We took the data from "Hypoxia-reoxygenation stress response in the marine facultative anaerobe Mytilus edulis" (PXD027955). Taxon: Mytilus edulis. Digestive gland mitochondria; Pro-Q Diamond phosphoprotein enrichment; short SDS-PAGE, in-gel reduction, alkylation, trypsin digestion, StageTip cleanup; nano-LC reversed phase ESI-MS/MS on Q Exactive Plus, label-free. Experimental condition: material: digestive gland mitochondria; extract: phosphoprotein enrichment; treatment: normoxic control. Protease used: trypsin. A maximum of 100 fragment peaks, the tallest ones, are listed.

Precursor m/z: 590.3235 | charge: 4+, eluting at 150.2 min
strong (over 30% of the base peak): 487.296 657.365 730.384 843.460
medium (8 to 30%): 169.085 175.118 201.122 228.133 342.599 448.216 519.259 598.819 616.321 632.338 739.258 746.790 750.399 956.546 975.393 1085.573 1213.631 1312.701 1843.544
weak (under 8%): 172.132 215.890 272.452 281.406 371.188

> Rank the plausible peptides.
AGVQYILDSVVQELLQDPSKR (confidence 99%)

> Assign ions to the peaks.
175.118 y1 +R; 487.296 y4 +PSK; 730.384 y6 +QD; 843.460 y7 +L; 956.546 y8 +L; 1213.631 y10 +QE; 1312.701 y11 +V; 228.133 b3 +AGV; 519.259 b5 +QY; 632.338 b6 +I; 598.819 y10-NH3++; 371.188 internal QEL; 448.216 internal GVQY

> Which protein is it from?
MAN2B1 (MEDL_35758, A0A8S3SWH9), residues 34 to 54.

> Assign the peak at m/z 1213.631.
That peak, m/z 1213.631, is y10: the last 10 residues (QELLQDPSKR), charge 1+.